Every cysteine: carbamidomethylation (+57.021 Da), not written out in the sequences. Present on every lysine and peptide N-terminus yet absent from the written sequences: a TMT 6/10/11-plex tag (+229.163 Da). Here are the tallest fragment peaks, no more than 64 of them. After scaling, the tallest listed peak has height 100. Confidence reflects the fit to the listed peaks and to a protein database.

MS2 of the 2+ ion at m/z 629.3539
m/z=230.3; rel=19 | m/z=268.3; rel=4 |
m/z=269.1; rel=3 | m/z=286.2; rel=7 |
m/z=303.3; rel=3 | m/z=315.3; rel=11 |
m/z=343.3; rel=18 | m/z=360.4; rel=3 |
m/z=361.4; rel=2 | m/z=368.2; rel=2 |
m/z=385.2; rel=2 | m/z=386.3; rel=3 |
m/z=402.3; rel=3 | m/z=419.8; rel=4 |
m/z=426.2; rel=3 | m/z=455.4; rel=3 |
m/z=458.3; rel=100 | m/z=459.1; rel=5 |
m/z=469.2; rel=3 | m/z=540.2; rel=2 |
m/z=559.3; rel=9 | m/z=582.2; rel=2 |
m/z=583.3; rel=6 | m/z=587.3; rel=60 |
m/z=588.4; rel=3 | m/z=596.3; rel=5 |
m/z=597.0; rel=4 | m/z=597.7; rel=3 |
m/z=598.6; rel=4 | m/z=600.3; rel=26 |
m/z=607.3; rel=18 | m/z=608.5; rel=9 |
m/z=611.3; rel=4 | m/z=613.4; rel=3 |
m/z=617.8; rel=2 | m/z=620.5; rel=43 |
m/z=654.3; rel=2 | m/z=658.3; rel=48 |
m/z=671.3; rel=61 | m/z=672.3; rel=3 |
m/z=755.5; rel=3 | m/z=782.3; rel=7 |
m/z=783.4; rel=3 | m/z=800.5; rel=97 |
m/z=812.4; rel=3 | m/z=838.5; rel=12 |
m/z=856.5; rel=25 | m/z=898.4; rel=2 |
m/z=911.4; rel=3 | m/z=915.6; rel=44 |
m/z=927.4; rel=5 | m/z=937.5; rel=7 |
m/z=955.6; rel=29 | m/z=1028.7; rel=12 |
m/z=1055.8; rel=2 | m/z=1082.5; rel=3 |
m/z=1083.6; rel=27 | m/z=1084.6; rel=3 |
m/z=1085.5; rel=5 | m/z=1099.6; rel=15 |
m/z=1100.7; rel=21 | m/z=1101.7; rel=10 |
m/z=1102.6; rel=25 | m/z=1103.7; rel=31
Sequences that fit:
1. LDEAPTVQR: almost certain
Chemical formula: C51[13C]4H93N14[15N]O18
Monoisotopic mass: 1256.6928 Da
Explained intensity: 73%
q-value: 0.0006
From protein: NTF2-related export protein (PAPYR_9202, A0ABQ8UG37)
Organism: Paratrimastix pyriformis
Measured neutral mass: 1256.693 Da
Order taken from the database: none
Ion assignments: {"y2-NH3": 286.2, "y2": 303.3, "a1": 315.3, "b1": 343.3, "y3-NH3": 385.2, "y3": 402.3, "b2": 458.3, "b2 13C": 459.1, "a3": 559.3, "y5-NH3": 583.3, "b3": 587.3, "b3 13C": 588.4, "y5": 600.3, "precursor-H2O^2": 620.5, "y6-NH3": 654.3, "b4": 658.3, "y6": 671.3, "y6 13C": 672.3, "b5": 755.5, "y7-H2O": 782.3, "y7": 800.5, "b6-H2O": 838.5, "b6": 856.5, "y8-NH3": 898.4, "y8": 915.6, "b7-H2O": 937.5, "b7": 955.6, "b8": 1083.6, "b8 13C": 1084.6}

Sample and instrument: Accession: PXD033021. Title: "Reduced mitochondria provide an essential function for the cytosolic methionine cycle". Species of origin: Paratrimastix pyriformis. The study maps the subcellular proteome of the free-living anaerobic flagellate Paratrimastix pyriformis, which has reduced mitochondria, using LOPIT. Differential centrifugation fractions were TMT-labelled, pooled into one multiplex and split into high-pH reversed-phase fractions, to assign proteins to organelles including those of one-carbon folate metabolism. Sample conditions: material: cells; tmt channels: differential centrifugation subcellular fractions (LOPIT). Proteolysis was carried out with trypsin. Measured on Orbitrap Fusion (CID). Low-resolution MS/MS; allow 0.5 m/z on fragment masses.